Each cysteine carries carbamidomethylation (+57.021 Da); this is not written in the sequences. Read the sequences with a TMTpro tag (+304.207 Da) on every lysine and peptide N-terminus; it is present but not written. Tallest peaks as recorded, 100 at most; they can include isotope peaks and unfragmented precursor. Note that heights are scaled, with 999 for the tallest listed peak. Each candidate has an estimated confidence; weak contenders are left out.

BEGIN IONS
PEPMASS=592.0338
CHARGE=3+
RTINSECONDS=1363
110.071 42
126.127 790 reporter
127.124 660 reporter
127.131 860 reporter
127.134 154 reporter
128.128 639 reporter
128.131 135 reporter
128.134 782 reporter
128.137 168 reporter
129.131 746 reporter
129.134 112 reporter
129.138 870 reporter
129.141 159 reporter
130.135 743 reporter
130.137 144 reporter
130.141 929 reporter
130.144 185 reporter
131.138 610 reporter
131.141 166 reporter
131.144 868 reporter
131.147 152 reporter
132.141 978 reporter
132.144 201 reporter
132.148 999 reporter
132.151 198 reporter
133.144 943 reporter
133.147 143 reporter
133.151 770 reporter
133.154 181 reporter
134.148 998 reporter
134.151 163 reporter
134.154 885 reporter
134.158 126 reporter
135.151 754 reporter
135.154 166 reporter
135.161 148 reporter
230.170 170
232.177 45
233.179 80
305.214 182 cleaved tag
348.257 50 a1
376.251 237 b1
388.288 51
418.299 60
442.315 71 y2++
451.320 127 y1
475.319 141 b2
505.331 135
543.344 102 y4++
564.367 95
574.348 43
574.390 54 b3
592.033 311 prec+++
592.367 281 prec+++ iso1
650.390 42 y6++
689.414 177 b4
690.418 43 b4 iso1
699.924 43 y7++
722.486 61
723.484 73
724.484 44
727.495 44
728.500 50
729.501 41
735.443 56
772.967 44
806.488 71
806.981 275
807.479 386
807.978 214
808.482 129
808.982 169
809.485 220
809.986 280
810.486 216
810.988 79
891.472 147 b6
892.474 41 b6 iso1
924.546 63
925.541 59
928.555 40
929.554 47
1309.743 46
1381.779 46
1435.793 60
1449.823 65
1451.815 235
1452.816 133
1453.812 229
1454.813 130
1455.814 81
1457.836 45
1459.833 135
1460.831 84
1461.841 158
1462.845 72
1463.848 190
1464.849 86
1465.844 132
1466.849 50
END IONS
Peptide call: AVVDSDKK (confidence 99%)
Elemental formula: C60[13C]21H139N13[15N]6O23; Theoretical neutral mass: 1773.0818 Da; Intensity explained: 79%; Cleavages seen: 6 of 7; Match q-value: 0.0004; Order not shown by the fragments: S5-D6

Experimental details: Sample from Homo sapiens. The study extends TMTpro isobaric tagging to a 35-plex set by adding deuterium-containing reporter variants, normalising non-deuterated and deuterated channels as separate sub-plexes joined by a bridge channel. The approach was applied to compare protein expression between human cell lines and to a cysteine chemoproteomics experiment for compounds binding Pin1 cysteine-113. The sample was digested using trypsin. Dissociation method: HCD.